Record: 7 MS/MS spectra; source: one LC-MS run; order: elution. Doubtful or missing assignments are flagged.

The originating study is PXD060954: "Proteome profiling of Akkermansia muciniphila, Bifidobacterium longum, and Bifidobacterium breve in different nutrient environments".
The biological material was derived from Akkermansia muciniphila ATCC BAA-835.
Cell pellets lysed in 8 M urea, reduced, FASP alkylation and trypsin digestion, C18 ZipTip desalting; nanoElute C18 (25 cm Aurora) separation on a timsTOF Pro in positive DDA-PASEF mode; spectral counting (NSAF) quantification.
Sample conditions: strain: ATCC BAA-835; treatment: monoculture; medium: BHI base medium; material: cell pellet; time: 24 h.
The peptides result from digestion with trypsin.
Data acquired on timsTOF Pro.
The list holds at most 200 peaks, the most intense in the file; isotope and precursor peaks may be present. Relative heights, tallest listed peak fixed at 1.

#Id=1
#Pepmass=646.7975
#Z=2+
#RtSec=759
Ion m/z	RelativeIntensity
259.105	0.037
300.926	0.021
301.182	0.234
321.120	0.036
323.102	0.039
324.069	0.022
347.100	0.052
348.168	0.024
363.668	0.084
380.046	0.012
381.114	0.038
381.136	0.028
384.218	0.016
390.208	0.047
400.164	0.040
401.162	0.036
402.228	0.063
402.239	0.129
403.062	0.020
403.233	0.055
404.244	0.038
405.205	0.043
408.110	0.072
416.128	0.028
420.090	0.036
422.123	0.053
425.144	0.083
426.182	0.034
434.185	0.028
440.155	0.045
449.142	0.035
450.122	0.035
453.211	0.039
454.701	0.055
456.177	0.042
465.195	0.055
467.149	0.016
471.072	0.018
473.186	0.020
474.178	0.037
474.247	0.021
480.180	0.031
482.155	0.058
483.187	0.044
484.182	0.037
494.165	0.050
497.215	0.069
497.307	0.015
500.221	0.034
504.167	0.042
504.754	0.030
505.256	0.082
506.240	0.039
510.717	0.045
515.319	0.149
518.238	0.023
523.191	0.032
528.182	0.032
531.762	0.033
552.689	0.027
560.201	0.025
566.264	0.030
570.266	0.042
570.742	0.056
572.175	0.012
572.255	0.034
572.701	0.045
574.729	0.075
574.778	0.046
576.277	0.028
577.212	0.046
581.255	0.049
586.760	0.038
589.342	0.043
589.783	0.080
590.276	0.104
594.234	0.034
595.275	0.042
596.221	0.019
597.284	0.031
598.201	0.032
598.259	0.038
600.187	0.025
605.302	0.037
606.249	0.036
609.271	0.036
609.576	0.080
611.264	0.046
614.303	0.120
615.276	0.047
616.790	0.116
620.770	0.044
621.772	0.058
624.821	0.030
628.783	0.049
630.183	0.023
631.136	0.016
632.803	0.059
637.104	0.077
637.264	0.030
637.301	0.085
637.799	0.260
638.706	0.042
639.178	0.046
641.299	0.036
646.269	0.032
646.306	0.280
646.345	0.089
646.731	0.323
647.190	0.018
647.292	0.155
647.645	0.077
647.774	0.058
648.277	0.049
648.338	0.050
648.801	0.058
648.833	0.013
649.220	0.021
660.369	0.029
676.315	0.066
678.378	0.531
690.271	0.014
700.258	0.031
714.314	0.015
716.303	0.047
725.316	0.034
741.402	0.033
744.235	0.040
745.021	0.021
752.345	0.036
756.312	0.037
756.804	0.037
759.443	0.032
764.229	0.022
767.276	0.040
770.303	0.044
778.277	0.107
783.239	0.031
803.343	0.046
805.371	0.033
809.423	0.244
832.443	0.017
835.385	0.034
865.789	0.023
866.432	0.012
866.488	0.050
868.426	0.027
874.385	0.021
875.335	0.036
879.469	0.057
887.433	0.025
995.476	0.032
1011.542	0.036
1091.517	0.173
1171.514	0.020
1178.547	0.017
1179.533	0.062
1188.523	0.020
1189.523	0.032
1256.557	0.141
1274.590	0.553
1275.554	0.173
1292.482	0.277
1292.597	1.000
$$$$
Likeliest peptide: NSGN(-17.03)AGMYITGPK
Est. probability: 70%
Explained peaks: 259.105 b3+; 301.182 y3+; 384.218 y4-H2O+; 402.239 y4+; 467.149 b6-NH3+; 484.182 b6+; 497.307 y5-H2O+; 515.319 y5+; 581.255 y12-NH3++; 589.783 y12++; 598.201 b7-NH3+; 637.799 prec-H2O++; 660.369 y6-H2O+; 678.378 y6+; 778.277 b8+; 809.423 y7+; 866.432 y8+; 1091.517 y11+; 1178.547 y12+; 1292.597 prec+

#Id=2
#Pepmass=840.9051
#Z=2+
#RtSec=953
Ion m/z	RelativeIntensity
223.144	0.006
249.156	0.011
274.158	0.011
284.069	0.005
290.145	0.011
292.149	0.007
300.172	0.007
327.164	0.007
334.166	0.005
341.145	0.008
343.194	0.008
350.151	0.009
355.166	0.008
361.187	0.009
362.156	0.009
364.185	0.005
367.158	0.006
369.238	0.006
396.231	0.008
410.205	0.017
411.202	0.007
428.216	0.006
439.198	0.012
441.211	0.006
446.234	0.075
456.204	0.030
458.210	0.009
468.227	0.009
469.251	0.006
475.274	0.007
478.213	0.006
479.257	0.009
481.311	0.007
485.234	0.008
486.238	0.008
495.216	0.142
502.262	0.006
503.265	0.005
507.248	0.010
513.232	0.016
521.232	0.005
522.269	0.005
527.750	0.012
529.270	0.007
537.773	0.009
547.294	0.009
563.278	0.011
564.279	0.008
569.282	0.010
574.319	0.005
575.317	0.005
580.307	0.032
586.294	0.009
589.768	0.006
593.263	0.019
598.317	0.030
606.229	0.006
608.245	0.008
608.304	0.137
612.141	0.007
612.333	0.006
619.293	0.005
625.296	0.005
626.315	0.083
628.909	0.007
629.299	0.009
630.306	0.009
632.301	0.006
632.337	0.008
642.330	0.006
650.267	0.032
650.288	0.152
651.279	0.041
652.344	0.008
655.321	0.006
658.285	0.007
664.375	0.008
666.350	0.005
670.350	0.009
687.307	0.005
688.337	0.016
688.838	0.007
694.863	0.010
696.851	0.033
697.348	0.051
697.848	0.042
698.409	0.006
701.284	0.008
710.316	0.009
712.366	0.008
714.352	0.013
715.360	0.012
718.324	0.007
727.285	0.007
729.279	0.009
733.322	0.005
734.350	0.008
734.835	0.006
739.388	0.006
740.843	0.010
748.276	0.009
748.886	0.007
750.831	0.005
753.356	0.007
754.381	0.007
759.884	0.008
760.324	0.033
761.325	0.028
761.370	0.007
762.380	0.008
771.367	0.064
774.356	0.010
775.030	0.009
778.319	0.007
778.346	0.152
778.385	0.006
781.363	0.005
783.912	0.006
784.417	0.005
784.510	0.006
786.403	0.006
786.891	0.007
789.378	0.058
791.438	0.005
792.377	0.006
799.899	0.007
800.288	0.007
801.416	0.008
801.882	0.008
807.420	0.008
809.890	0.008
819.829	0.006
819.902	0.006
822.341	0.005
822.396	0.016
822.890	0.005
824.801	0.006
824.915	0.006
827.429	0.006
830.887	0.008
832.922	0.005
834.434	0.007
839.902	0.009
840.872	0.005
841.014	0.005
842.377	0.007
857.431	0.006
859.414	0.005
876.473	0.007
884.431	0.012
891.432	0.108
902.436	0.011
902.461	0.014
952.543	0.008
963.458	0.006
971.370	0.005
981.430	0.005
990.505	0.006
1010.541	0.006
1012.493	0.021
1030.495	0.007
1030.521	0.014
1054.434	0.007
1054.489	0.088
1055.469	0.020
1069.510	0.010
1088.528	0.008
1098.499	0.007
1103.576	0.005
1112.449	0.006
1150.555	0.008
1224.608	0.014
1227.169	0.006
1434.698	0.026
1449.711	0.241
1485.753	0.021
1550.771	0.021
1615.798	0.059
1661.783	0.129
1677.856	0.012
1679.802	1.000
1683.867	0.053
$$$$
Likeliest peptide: ETGPAGLYLQGM(+15.99)GVDR picked at isotope +1
Est. probability: 99%
Formula: C71H114N20O25S
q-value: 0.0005
Residues the ladder does not order: P4-A5, G13-V14, D15-R16
Explained peaks: 290.145 y2+; 327.164 internal TGPA; 367.158 b4-H2O+; 428.216 y4-H2O+; 446.234 y4+; 456.204 b5+; 485.234 a6+; 495.216 b6-H2O+; 502.262 internal PAGLY; 503.265 internal PAGLY isotope; 513.232 b6+; 527.750 y9++; 529.270 y5-CH4SO+; 586.294 y6-CH4SO+; 593.263 y5+; 598.317 a7+; 608.304 b7-H2O+; 626.315 b7+; 650.288 y6+; 688.337 y13-NH3++; 688.838 y13-NH3++ isotope; 696.851 y13++; 697.348 y13++ isotope; 697.848 y13++ 2nd isotope; 714.352 y7-CH4SO+; 715.360 y7-CH4SO+ isotope; 760.324 y7-H2O+; 761.325 y7-H2O+ isotope; 771.367 b8-H2O+; 778.346 y7+; 789.378 b8+; 827.429 y8-CH4SO+; 884.431 b9-H2O+; 891.432 y8+; 902.461 b9+; 1012.493 b10-H2O+; 1030.521 b10+; 1054.489 y9+; 1069.510 b11-H2O+; 1103.576 y10-CH4SO+; 1150.555 y10-NH3+; 1224.608 y11+; 1449.711 y14+; 1550.771 y15+; 1679.802 prec+

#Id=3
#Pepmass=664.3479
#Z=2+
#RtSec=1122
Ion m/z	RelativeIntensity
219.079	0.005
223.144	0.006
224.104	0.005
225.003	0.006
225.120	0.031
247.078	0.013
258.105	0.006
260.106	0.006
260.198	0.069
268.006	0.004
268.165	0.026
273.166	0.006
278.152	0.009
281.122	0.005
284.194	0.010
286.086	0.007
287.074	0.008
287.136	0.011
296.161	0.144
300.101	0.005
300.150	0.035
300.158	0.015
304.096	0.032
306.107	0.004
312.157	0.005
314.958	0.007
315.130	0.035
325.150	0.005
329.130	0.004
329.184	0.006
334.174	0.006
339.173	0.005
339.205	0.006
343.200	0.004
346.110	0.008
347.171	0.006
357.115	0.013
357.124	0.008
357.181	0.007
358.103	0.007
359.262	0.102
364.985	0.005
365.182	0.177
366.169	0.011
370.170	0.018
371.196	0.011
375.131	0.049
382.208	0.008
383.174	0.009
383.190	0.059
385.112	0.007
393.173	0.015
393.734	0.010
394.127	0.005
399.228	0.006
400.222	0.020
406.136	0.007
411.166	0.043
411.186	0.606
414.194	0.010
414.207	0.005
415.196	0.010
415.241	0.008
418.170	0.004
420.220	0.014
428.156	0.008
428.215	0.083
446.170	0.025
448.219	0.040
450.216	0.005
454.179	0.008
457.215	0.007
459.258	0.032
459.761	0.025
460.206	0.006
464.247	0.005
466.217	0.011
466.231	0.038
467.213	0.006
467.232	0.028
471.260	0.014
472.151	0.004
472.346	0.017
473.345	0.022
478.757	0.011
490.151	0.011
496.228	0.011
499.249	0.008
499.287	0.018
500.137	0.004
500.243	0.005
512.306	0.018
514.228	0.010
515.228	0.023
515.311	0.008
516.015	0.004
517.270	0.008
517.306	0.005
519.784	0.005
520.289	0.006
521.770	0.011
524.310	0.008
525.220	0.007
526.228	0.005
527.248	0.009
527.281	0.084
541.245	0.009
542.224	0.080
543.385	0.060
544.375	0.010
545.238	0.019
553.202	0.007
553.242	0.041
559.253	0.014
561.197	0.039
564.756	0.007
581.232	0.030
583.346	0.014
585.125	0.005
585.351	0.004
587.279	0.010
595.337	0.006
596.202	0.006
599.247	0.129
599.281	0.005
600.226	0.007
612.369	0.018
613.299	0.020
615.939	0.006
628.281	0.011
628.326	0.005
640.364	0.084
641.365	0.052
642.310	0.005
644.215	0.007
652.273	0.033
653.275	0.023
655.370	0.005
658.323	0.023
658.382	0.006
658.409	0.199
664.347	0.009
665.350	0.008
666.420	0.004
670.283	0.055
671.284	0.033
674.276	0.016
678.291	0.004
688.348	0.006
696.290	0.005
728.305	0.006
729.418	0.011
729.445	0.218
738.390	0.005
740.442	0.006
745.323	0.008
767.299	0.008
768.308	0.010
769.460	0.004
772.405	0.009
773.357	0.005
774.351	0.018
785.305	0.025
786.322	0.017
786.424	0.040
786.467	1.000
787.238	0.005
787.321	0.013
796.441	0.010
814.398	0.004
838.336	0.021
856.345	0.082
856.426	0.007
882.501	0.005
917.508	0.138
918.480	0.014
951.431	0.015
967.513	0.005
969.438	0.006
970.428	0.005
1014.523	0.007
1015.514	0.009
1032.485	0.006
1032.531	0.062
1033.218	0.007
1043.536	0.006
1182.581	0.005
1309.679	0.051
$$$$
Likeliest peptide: (-18.01)-ELADMGADAIVIK
Est. probability: 75%
Explained peaks: 225.120 b2+; 258.105 internal ADA; 260.106 internal MGA; 260.198 y2+; 268.165 a3+; 278.152 b3-H2O+; 284.194 internal AIV; 296.161 b3+; 304.096 internal DMG; 315.130 internal GADA; 359.262 y3+; 375.131 internal ADMG; 383.190 a4+; 393.173 b4-H2O+; 393.734 y8++; 411.186 b4+; 459.258 y9++; 459.761 y9++ isotope; 472.346 y4+; 514.228 a5+; 542.224 b5+; 543.385 y5+; 581.232 b6-H2O+; 599.247 b6+; 652.273 b7-H2O+; 653.275 b7-H2O+ isotope; 658.409 y6+; 664.347 prec++; 670.283 b7+; 671.284 b7+ isotope; 729.445 y7+; 767.299 b8-H2O+; 785.305 b8+; 786.467 y8+; 838.336 b9-H2O+; 856.345 b9+; 917.508 y9+; 951.431 b10-H2O+; 969.438 b10+; 1014.523 y10-H2O+; 1015.514 y10-NH3+; 1032.531 y10+

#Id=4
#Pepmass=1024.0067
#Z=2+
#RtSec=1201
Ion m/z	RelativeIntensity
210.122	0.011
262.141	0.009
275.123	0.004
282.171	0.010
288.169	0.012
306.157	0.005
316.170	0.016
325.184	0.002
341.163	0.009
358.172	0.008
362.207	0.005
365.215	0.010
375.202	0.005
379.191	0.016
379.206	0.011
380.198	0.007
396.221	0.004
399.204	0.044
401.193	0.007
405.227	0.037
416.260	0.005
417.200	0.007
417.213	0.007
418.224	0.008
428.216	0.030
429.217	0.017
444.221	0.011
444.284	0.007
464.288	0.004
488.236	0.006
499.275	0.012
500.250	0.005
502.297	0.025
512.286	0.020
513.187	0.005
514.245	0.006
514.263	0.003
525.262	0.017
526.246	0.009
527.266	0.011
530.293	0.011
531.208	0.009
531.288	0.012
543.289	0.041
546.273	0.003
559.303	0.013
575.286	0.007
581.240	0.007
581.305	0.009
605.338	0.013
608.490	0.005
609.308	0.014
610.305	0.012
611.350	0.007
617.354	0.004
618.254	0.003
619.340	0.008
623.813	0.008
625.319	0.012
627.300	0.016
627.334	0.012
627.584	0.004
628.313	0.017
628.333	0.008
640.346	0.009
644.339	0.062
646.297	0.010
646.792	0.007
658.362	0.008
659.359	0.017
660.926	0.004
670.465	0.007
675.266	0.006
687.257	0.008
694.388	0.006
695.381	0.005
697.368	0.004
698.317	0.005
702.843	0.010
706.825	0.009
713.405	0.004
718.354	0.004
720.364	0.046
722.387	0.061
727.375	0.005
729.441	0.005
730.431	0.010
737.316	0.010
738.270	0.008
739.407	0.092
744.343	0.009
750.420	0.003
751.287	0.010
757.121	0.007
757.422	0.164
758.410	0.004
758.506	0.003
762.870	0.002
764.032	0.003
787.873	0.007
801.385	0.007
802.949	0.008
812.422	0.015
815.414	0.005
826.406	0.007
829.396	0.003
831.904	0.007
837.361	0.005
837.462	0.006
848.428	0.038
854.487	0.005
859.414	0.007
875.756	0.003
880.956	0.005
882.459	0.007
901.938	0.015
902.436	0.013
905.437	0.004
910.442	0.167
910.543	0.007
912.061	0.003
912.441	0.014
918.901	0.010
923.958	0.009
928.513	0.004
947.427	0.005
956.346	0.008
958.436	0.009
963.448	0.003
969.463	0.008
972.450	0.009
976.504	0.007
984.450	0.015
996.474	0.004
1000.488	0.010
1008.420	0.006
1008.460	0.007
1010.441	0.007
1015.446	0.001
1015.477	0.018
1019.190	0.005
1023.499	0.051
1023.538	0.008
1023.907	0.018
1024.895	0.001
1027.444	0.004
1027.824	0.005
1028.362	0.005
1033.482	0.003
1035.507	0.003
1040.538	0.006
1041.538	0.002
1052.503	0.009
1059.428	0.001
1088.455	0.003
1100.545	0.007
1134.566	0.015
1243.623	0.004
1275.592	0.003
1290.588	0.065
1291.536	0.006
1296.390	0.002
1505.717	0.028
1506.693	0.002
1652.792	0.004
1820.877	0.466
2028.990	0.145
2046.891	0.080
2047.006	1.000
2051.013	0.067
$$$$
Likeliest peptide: QVPAFTLPANC(+57.02)QDTVVMR
Est. probability: 90%
Formula: C88H143N25O27S2
Mass error: -1.9 ppm
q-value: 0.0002
Termini: one end was not made by the enzyme
Residues the ladder does not order: Q1-V2, P8-N10, T14-V15, M17-R18
Explained peaks: 210.122 b2-H2O+; 306.157 y2+; 325.184 b3+; 362.207 internal FTL; 396.221 b4+; 405.227 y3+; 417.213 internal PAFT; 530.293 internal PAFTL; 543.289 b5+; 605.338 y5+; 644.339 b6+; 720.364 y6+; 739.407 b7-H2O+; 744.343 y13-NH3++; 757.422 b7+; 848.428 y7+; 910.442 y16++; 1008.460 y8+; 1290.588 y11+; 2047.006 prec+

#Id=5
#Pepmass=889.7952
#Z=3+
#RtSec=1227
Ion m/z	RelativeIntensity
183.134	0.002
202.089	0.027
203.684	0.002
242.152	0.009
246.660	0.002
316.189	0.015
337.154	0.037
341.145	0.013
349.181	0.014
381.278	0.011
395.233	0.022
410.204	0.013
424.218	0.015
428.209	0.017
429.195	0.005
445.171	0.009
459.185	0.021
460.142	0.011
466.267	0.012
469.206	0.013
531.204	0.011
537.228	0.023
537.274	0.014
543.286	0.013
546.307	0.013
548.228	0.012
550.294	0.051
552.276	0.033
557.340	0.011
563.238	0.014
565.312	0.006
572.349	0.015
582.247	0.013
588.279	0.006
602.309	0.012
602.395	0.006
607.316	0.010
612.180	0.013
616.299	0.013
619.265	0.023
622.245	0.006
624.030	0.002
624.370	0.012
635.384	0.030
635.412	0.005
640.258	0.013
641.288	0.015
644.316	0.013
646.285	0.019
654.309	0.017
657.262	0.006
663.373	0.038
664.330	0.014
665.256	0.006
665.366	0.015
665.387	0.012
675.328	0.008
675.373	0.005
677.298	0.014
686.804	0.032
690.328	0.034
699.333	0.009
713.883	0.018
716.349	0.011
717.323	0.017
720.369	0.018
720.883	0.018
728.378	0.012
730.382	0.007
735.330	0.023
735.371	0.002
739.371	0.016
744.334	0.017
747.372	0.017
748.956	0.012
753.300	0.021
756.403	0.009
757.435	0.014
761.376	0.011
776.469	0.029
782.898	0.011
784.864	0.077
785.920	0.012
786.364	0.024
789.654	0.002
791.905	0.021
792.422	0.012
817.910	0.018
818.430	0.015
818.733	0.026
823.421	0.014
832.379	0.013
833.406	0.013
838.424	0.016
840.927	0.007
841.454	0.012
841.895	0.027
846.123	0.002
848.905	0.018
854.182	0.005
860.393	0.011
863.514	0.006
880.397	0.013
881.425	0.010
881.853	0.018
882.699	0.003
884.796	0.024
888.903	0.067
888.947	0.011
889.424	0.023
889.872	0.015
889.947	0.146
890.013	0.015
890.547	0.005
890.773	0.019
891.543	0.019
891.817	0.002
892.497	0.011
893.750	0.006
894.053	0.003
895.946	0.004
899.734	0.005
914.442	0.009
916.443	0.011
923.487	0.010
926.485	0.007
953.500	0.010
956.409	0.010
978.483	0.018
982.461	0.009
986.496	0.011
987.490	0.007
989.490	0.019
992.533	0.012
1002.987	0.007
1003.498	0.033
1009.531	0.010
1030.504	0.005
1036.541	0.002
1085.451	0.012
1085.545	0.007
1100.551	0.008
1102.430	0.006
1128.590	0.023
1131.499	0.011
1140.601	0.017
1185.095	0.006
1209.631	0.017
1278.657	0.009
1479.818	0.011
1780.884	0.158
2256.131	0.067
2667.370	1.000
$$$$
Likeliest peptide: ADIIHILLPDESHGAVYEAEIKPH
Est. probability: 45%
Explained peaks: 395.233 b4-H2O+; 543.286 y9++; 550.294 b5+; 607.316 y11++; 635.384 a6+; 663.373 b6+; 756.403 b14++; 776.469 b7+; 782.898 b15-H2O++; 791.905 b15++; 823.421 y7+; 832.379 y15-H2O++; 841.454 b16++; 978.483 b18-H2O++; 986.496 y8+; 1002.987 y18++; 1085.545 y9+; 2667.370 prec+

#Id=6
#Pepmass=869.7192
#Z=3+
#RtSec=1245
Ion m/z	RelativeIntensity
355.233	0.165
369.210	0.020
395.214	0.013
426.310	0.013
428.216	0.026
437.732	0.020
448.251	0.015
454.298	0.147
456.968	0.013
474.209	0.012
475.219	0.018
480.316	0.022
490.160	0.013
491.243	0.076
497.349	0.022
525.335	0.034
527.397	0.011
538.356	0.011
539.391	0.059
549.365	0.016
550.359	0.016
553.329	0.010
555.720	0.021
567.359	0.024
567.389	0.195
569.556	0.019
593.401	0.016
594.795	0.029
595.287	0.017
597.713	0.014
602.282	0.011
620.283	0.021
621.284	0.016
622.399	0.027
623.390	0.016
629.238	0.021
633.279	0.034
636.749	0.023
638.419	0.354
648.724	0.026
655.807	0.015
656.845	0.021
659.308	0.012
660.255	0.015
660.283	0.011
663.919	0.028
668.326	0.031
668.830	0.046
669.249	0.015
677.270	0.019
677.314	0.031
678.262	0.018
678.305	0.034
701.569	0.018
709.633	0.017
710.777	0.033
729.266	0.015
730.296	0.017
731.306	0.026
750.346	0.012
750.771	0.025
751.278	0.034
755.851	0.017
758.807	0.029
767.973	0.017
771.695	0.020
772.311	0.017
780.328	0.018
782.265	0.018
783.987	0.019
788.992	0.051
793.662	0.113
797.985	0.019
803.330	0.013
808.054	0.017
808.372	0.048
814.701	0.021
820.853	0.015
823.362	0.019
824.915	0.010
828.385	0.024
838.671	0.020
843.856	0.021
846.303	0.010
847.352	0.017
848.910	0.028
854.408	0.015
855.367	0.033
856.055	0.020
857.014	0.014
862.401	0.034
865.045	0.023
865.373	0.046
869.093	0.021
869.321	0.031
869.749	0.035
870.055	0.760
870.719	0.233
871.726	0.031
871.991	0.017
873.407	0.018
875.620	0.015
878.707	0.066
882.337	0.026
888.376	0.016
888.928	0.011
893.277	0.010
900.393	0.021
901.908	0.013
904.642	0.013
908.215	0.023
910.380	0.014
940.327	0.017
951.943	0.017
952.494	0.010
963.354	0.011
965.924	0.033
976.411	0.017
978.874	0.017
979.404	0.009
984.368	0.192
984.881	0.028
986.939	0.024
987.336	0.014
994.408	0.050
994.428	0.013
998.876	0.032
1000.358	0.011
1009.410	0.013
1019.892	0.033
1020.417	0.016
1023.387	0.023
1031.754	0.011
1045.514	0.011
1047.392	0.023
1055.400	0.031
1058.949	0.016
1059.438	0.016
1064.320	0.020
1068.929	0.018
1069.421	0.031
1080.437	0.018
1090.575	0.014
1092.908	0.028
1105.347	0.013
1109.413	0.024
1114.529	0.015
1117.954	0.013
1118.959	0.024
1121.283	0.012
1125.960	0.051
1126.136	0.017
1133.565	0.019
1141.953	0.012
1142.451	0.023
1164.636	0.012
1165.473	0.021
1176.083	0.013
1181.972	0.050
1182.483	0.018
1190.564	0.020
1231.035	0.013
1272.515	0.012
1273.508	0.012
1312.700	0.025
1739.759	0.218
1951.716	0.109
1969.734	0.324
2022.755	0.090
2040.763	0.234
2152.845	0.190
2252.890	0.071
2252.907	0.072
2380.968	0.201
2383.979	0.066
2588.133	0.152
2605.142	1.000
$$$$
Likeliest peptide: LLQVLAPDEQGFYDEGMGETNEK with an aluminium ion in place of three protons (+23.958 Da); the site is not settled
Est. probability: 90%
Explained peaks: 355.233 b3+; 454.298 b4+; 474.209 y4-NH3+; 491.243 y4+; 539.391 a5+; 549.365 b5-H2O+; 550.359 b5-NH3+; 567.389 b5+; 602.282 y5-H2O+; 620.283 y5+; 621.284 y5+ isotope; 636.749 y11++; 638.419 b6+; 659.308 y6-H2O+; 660.283 y6-NH3+; 677.314 y6+; 730.296 y13-NH3++; 847.352 y8-H2O+; 865.373 y8+; 976.411 y9-H2O+; 994.408 y9+; 1068.929 y19-NH3++; 1114.529 b10-NH3+; 1117.954 y20-H2O++; 1181.972 y21-H2O++; 1182.483 y21-H2O++ isotope; 1272.515 y11+; 1273.508 y11+ isotope; 1951.716 y17-H2O+; 1969.734 y17+; 2022.755 y18-H2O+; 2040.763 y18+; 2252.907 y20+; 2380.968 y21+

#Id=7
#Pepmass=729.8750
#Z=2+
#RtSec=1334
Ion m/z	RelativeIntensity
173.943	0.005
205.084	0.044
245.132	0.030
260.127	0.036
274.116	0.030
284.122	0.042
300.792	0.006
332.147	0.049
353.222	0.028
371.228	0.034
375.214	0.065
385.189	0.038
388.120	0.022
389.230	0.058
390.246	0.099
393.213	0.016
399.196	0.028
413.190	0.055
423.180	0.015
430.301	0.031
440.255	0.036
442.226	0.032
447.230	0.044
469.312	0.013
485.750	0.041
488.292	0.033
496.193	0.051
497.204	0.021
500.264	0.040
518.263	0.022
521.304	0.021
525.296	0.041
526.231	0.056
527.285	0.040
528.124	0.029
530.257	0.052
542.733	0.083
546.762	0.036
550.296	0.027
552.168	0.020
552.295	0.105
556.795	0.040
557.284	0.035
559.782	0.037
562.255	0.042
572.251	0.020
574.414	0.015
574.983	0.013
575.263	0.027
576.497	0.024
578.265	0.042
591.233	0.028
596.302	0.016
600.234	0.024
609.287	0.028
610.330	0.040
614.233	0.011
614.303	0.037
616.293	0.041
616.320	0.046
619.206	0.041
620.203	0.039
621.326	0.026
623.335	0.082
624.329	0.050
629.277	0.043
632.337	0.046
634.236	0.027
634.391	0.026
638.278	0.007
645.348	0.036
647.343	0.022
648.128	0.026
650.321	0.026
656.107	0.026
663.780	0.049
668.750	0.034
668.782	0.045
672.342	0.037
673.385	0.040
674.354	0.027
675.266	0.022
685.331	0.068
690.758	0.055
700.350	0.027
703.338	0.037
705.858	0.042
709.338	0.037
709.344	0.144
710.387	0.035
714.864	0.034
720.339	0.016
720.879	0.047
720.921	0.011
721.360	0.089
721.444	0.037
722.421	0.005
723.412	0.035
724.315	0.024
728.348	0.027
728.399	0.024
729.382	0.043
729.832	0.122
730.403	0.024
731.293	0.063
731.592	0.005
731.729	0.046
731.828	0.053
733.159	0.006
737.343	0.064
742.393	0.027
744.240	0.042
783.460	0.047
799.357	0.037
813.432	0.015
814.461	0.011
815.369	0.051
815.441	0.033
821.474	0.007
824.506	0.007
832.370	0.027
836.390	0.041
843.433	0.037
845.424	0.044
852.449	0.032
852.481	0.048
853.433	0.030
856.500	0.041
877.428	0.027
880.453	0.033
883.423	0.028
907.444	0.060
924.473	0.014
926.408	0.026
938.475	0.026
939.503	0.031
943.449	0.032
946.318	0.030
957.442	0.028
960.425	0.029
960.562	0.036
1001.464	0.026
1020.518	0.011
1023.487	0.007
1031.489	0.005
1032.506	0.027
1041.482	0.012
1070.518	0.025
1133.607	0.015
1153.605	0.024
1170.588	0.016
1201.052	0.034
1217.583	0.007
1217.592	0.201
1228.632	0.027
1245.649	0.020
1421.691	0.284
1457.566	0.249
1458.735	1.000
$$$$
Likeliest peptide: no peptide assigned